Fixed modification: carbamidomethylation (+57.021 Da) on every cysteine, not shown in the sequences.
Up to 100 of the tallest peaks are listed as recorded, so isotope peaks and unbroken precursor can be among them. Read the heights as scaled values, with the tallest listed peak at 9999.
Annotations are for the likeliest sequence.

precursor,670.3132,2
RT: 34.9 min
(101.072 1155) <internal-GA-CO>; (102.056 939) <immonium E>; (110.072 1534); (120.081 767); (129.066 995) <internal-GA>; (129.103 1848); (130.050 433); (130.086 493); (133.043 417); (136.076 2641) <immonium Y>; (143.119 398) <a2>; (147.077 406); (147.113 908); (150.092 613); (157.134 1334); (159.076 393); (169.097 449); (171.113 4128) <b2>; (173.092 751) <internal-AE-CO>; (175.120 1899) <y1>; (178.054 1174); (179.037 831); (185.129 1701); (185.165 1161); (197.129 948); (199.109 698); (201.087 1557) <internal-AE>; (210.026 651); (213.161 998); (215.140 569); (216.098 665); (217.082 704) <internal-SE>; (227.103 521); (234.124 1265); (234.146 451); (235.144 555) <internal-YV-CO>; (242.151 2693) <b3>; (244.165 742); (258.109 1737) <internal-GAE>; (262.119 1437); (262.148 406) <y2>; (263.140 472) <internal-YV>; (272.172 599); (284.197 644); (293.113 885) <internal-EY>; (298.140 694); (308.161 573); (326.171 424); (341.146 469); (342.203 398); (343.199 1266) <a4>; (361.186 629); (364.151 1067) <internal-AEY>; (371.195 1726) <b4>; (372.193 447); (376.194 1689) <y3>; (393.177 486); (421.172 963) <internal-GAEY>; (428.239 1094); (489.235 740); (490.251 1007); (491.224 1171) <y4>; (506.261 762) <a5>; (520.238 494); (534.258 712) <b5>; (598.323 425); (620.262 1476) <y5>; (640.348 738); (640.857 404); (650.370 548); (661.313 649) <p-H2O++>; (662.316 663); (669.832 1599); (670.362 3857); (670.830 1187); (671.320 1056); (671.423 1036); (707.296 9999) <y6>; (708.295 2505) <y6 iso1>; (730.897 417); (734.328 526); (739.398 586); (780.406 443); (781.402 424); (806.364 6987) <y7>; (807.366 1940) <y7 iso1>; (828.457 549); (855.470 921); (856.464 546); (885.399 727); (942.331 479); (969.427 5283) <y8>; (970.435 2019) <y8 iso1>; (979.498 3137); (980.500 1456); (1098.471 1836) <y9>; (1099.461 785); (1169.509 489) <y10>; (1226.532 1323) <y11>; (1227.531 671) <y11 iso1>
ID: LGAEYVSEDNSR, 99%
Mods: none
Theoretical neutral mass: 1338.6052 Da
Error: +5.0 ppm
Share of listed intensity explained: 55%
Backbone bonds with an ion: 11 of 11
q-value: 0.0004
Order not fixed by the main ion series: none

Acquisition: The digestion used trypsin. MS/MS on Q Exactive, fragmentation by HCD.